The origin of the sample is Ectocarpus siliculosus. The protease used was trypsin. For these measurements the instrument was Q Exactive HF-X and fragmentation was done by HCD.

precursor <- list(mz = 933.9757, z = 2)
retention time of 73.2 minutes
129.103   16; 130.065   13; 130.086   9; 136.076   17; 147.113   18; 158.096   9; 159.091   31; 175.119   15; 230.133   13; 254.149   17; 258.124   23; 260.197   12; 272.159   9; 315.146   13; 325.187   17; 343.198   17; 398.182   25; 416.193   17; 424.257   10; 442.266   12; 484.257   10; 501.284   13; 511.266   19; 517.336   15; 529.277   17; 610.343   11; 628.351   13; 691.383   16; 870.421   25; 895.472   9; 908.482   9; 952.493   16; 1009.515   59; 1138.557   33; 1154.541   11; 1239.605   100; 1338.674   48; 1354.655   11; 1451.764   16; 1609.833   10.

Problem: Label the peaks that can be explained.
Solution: 129.10 is y1-H2O, 130.09 is y1-NH3, 147.11 is y1, 159.09 is imm W, 254.15 is int GTL-H2O, 258.12 is b2, 260.20 is y2, 272.16 is int GTL, 315.15 is b3, 343.20 is int AGTL, 398.18 is b4-H2O, 416.19 is b4, 501.28 is a5, 511.27 is b5-H2O, 517.34 is y5, 529.28 is b5, 628.35 is b6, 691.38 is y6, 895.47 is y8, 952.49 is y9, 1009.52 is y10, 1138.56 is y11, 1239.61 is y12, 1338.67 is y13, 1451.76 is y14, 1609.83 is y16

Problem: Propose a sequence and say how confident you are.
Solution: WAGTLVTEGGGFC[Propionamide]GTVIK (prob. 90%)